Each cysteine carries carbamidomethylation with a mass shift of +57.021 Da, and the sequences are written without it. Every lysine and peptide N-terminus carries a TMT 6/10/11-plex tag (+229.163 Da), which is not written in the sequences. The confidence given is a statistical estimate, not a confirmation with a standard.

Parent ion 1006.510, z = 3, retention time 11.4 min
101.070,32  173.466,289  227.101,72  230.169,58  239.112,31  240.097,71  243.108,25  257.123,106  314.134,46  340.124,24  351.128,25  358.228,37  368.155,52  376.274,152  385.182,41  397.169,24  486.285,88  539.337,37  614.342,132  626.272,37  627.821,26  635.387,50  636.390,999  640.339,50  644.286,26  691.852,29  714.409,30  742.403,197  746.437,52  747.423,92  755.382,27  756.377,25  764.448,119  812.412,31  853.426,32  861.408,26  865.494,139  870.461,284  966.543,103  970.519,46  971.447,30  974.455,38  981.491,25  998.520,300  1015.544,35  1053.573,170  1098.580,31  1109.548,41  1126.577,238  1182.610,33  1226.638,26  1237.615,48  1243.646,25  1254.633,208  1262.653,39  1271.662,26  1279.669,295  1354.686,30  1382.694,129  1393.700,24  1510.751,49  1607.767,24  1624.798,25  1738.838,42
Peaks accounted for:
101.070 imm(Q)
227.101 PE internal
230.169 intact tag
243.108 QN internal
257.123 QQ internal
314.134 PES internal
358.228 b1
376.274 y1
385.182 QQQ internal
486.285 b2
539.337 y2
614.342 b3
636.390 y3
640.339 y9++
644.286 PESTTQ internal
714.409 a4
742.403 b4
746.437 y4-H2O
747.423 y4-NH3
764.448 y4
853.426 b5-NH3
865.494 y5
870.461 b5
966.543 y6
970.519 a6
981.491 b6-NH3
998.520 b6
1053.573 y7
1098.580 a7
1109.548 b7-NH3
1126.577 b7
1182.610 y8
1226.638 a8
1237.615 b8-NH3
1254.633 b8
1262.653 y9-NH3
1279.669 y9
1382.694 b9
1393.700 y10
1510.751 b10
1607.767 b11-NH3
1624.798 b11
1738.838 b12
Candidates:
1. QQQQQQQQQQNNPESTTQPYK (prob. 0.99)
Modified residues: only the fixed ones | Chemical formula: C120[13C]8H203N37[15N]2O45 | Bonds covered: 20 of 20 | Protein match: F-box domain-containing protein (CTHT_0006740, G0RYH8) | Residues: 108-128 | Taxon: Chaetomium thermophilum | Observed mass: 3016.508 Da | Stretches of unproven order: none

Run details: This one is from Thermochaetoides thermophila. Recorded for this sample: strain: CGMCC 3.17990; material: mycelium; medium: CCM medium; time: 3 days growth; temperature: 30, 50 and 55 °C mixed in one TMT set; fraction: 12. Digest: trypsin. Fragmentation: HCD; instrument: Q Exactive Plus.